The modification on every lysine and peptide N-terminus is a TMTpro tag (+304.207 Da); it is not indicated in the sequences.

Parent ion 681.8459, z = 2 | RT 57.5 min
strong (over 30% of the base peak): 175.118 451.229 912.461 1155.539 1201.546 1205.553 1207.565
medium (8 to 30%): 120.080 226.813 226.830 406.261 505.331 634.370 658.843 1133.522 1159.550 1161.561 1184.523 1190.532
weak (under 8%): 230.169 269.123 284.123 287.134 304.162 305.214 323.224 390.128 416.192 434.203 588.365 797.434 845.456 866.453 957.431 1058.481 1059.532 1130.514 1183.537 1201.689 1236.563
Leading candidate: TVT(fo)YDFER
Match confidence: fairly high
Close rivals: none
Modified residues: formylation on T3
Monoisotopic mass: 1361.6788 Da
Explained intensity: 42%
Cleavages seen: 7 of 7
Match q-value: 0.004
Observed mass: 1361.677 Da
Ions assigned:
y1	175.12
y2	304.16
y3	451.23
y7	957.43
b1	406.26
b2	505.33
b3	634.37
b4	797.43
b5	912.46
b6	1059.53
y2-NH3	287.13
y3-NH3	434.20
imm F	120.08
tag ion	305.21

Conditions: Digestion: trypsin. The data come from Orbitrap Fusion Lumos.